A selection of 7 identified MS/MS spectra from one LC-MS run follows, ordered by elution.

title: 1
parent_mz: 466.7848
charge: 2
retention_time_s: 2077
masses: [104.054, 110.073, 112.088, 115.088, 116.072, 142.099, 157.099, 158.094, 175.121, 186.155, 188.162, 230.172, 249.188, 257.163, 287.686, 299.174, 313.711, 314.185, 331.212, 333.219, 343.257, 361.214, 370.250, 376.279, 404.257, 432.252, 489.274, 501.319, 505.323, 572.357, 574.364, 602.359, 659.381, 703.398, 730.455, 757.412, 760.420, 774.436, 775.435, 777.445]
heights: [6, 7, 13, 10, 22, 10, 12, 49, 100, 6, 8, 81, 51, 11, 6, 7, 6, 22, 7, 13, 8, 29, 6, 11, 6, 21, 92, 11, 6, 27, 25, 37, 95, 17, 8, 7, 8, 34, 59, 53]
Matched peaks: y1 at 175.121, y3 at 331.212, y5 at 501.319, y6 at 572.357, b1 at 361.214, b2 at 432.252, b3 at 489.274, b4 at 602.359, b5 at 659.381, y1-NH3 at 158.094, y2-NH3 at 257.163, y3-NH3 at 314.185, a1 at 333.219, a2 at 404.257, a4 at 574.364, int(GV) at 157.099, int(AGIG) at 299.174, imm(M) at 104.054, imm(R-NH3) at 112.088, intact tag at 230.172
First choice: (+229.16)-MAGIGVR
Probability: 0.99

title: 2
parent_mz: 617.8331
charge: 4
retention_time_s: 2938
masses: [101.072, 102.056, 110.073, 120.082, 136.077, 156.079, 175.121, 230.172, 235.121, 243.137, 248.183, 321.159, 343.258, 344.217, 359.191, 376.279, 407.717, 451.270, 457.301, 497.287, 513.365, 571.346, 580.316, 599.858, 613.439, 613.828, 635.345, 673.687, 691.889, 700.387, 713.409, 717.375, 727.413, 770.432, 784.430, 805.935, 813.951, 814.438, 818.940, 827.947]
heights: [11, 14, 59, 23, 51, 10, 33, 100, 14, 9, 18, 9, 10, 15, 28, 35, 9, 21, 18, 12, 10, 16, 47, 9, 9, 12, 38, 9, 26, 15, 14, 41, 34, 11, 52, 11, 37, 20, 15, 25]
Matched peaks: y1 at 175.121, y3 at 451.270, y4 at 580.316, y5 at 717.375, y5(2+) at 359.191, y6(2+) at 407.717, b1 at 344.217, b2 at 457.301, b3 at 571.346, b4 at 700.387, b9(2+) at 635.345, b10(2+) at 691.889, b11(2+) at 727.413, b12(2+) at 784.430, b13(2+) at 827.947, y2-NH3 at 321.159, b13-H2O(2+) at 818.940, int(PH) at 235.121, int(EL) at 243.137, imm(Q) at 101.072, imm(E) at 102.056, imm(H) at 110.073, imm(Y) at 136.077, intact tag at 230.172
First choice: (+229.16)-NLNEQGLRDIANSPHELYR
Probability: 0.99

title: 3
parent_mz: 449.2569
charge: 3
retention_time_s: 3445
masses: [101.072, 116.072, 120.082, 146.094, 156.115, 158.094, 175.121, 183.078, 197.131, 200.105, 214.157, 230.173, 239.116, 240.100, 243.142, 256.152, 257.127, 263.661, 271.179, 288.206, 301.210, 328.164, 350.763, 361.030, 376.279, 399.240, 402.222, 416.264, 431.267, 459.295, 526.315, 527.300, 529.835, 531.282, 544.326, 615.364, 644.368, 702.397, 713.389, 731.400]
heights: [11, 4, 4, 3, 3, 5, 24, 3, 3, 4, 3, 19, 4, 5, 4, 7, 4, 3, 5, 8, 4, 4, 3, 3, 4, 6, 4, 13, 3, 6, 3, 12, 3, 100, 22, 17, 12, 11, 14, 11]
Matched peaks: y1 at 175.121, y2 at 288.206, y3 at 416.264, y4 at 544.326, y5 at 615.364, y6 at 702.397, b2 at 531.282, b3 at 644.368, b4 at 731.400, y1-NH3 at 158.094, y2-NH3 at 271.179, y3-NH3 at 399.240, y4-H2O at 526.315, y4-NH3 at 527.300, b4-H2O at 713.389, int(AQ) at 200.105, int(QQ) at 257.127, int(AQQ) at 328.164, imm(Q) at 101.072, intact tag at 230.173
First choice: (+229.16)-WDLSAQQIR
Probability: 0.99

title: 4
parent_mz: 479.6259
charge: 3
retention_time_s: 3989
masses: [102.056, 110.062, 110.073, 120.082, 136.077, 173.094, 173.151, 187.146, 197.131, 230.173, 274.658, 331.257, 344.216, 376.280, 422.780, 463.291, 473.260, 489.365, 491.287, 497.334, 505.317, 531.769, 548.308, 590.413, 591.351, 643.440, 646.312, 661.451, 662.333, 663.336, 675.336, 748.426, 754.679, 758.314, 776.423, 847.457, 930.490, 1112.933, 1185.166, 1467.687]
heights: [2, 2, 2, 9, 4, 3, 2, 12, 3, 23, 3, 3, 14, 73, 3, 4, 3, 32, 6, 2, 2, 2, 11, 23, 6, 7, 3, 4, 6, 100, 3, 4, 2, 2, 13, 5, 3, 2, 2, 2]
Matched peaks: y1 at 376.280, y2 at 489.365, y3 at 590.413, y4 at 661.451, b1 at 344.216, b2 at 491.287, b3 at 548.308, b4 at 663.336, b5 at 776.423, b6 at 847.457, y4-H2O at 643.440, b4-NH3 at 646.312, b7-H2O at 930.490, a2 at 463.291, a5 at 748.426, int(AT) at 173.094, imm(F) at 120.082, intact tag at 230.173
First choice: (+229.16)-NFGDLATIK(+229.16)
Probability: 0.99

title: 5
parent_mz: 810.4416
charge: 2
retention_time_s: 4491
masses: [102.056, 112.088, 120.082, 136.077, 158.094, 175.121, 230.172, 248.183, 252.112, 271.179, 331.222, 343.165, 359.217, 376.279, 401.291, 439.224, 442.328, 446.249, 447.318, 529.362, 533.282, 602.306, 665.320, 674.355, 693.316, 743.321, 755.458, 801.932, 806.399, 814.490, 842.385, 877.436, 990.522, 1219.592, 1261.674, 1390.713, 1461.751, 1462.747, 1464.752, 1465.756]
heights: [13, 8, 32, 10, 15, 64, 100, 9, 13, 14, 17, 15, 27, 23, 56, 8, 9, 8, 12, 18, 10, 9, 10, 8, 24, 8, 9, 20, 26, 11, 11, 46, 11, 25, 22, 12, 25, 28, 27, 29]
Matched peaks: y1 at 175.121, y3 at 401.291, y7 at 814.490, y11 at 1261.674, b1 at 359.217, b2 at 446.249, b3 at 533.282, b4 at 693.316, b5 at 806.399, b6 at 877.436, b7 at 990.522, b9 at 1219.592, y1-NH3 at 158.094, y2-NH3 at 271.179, a1 at 331.222, a4 at 665.320, parent-NH3(2+) at 801.932, int(LND) at 343.165, imm(E) at 102.056, imm(R-NH3) at 112.088, intact tag at 230.172
First choice: (+229.16)-ESSC(+57.02)LALNDLLR
Probability: 0.99

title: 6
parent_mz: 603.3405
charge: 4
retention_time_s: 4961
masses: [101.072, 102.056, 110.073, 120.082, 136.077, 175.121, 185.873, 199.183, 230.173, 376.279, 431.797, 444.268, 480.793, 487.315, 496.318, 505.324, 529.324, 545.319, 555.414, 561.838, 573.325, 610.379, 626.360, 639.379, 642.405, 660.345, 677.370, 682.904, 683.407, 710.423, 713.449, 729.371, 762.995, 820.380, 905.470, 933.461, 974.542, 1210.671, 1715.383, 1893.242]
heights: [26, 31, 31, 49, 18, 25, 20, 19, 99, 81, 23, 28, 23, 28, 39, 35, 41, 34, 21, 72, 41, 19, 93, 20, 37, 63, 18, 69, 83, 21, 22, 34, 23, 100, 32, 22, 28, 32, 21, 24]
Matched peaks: y1 at 376.279, y2 at 505.324, y3(2+) at 431.797, y4(2+) at 496.318, y5(2+) at 561.838, y6(2+) at 626.360, y7(2+) at 682.904, b2 at 444.268, b3 at 545.319, b4 at 660.345, b5 at 820.380, b6 at 933.461, y2-H2O at 487.315, a6 at 905.470, imm(E) at 102.056, intact tag at 230.173, y7(2+)+i at 683.407
First choice: (+229.16)-DVTDC(+57.02)LLIEMEK(+229.16)EK(+229.16)
Probability: 0.99

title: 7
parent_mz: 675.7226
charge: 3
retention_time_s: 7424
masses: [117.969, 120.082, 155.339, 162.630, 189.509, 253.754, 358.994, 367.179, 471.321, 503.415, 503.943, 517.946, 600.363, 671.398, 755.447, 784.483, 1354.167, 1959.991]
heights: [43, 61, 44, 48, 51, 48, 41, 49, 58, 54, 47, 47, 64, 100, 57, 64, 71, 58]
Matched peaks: y6 at 755.447, b2 at 471.321, b3 at 600.363, b4 at 671.398, b5 at 784.483
First choice: (+229.16)-LQEALQNMLLELQPR
Probability: 0.90

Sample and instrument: Sample conditions: organism: Mus musculus; material: skin; treatment: vehicle (propylene glycol, ethanol, water); time: 1 week; fraction: 4. The proteins underwent trypsin digestion. Spectra were recorded on Q Exactive using HCD fragmentation.